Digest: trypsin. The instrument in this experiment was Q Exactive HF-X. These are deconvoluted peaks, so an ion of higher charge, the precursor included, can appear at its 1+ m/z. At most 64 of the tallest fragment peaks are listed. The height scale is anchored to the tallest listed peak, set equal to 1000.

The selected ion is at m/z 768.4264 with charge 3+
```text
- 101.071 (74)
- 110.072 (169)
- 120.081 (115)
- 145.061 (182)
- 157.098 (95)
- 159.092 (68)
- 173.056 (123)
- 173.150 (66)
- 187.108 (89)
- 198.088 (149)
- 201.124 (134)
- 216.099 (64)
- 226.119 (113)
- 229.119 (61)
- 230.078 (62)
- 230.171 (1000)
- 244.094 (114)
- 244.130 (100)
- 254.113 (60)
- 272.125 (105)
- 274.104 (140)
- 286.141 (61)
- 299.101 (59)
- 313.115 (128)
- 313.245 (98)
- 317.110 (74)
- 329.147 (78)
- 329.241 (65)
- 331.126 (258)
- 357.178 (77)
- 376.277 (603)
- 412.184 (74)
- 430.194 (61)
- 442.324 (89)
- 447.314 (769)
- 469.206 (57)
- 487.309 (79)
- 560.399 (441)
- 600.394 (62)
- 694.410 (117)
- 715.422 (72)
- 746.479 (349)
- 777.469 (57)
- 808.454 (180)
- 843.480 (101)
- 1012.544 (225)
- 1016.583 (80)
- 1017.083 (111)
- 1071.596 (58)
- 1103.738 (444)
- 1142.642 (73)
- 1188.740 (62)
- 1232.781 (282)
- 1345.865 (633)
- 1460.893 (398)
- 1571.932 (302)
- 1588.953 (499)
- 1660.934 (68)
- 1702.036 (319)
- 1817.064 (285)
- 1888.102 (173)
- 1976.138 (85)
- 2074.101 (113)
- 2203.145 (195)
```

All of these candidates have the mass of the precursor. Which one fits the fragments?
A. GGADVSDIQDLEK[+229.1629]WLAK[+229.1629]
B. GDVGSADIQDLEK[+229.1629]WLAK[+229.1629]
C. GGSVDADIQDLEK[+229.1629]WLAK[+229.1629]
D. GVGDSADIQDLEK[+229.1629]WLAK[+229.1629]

GDVGSADIQDLEK[+229.1629]WLAK[+229.1629], labeled B. The matched b and y ions number 11 for A, 16 for B, 12 for C and 14 for D.

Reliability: 0.99
Annotation:
immonium Q 101.071
a2 145.061
int(VG) 157.098
immonium W 159.092
b2 173.056
int(GSA-18) 198.088
int(DI-28) 201.124
int(GSA) 216.099
int(DI) 229.119
cleaved tag 230.171
int(QD) 244.094
a3 244.130
b3-18 254.113
b3 272.125
int(SAD) 274.104
b4 329.147
int(GSAD) 331.126
int(DIQ) 357.178
y1 376.277
y2 447.314
b6-18 469.206
int(EK[+229.1629]) 487.309
y3 560.399
int(LEK[+229.1629]) 600.394
int(DLEK[+229.1629]) 715.422
y4 746.479
y14(2+) 1016.583
y14(2+) 13C 1017.083
y5 1103.738
y6 1232.781
y7 1345.865
y8 1460.893
y9-17 1571.932
y9 1588.953
y10 1702.036
y11 1817.064
y12 1888.102